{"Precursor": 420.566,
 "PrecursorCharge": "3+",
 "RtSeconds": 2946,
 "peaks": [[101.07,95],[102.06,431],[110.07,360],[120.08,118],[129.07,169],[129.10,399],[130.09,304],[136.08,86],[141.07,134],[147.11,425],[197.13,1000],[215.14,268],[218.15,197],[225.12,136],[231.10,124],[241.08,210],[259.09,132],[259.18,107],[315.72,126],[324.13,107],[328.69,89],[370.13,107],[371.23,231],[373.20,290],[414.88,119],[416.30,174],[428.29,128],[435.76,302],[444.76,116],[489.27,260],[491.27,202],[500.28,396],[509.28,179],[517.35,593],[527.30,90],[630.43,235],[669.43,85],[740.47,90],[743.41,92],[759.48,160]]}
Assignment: ELEEEITLRK
Probability correct: 0.99
Other possibilities: none
Calculated mass: 1258.6769 Da
Intensity explained: 57%
Bond coverage: 7 of 9
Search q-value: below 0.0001
Protein: Rho-associated protein kinase 2 (Rock2, P70336)
Protein positions: 483-492
Organism: Mus musculus
Order not fixed by the main ion series: E1-L2, L8-R9
Peaks accounted for:
102.06 → a(1)
129.10 → y(1)-H2O
130.09 → y(1)-NH3
147.11 → y(1)
215.14 → a(2)
225.12 → b(2)-H2O
231.10 → internal-EE-CO
241.08 → internal-EE-H2O
259.09 → internal-EE
259.18 → y(4)++
315.72 → y(5)++
371.23 → y(6)-H2O++
416.30 → y(3)
435.76 → y(7)-H2O++
444.76 → y(7)++
500.28 → y(8)-H2O++
509.28 → y(8)++
517.35 → y(4)
630.43 → y(5)
759.48 → y(6)

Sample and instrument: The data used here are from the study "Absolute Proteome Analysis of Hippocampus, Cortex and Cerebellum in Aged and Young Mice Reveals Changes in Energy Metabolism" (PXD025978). The analysed material came from Mus musculus. Recorded for this sample: strain: C57BL/10J; extract: SDS lysate, MED FASP LysC and trypsin digest. Peptides were produced with trypsin as the protease. Fragmentation: HCD; instrument: Q Exactive HF.